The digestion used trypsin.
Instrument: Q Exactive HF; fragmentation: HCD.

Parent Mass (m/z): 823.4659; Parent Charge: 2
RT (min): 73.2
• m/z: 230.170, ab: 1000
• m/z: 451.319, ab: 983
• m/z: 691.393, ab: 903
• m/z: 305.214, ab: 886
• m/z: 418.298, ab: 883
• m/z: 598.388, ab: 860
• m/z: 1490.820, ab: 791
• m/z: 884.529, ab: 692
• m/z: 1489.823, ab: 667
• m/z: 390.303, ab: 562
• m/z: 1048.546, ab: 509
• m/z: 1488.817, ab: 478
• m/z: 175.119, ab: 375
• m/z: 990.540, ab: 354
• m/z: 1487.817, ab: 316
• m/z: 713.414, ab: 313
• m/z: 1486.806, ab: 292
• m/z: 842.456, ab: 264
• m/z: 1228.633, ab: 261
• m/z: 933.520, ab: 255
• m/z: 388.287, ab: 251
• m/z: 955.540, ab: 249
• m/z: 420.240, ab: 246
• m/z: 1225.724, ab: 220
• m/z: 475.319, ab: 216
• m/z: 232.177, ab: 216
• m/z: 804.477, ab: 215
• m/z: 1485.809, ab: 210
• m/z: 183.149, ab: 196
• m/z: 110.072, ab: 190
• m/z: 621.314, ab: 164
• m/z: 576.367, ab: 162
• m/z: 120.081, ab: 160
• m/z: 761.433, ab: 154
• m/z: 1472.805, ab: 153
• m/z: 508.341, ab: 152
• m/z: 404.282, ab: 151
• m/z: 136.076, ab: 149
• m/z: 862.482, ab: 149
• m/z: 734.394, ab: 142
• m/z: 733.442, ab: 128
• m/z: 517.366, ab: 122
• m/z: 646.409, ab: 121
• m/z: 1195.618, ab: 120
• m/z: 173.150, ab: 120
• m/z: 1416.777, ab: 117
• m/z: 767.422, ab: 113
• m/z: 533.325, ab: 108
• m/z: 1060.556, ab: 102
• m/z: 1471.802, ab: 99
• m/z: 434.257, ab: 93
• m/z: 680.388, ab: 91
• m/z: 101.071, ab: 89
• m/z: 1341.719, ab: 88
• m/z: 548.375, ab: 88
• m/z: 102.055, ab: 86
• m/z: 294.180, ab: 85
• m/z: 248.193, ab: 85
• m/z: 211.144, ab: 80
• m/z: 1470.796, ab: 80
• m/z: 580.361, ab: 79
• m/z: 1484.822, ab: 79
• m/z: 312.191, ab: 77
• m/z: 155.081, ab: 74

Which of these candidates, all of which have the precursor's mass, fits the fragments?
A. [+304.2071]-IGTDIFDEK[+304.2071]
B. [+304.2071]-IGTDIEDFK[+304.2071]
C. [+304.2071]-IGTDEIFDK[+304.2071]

[+304.2071]-IGTDIEDFK[+304.2071] (B). b and y ions matched in the spectrum: 11 for A, 14 for B and 10 for C.

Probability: 0.99
Marked peaks:
102.055,imm. E
120.081,imm. F
305.214,cleaved tag
390.303,a1
418.298,b1
451.319,y1
475.319,b2
548.375,a3
576.367,b3
598.388,y2
691.393,b4
713.414,y3
804.477,b5
842.456,y4
933.520,b6
955.540,y5
1048.546,b7
1195.618,b8
1228.633,y8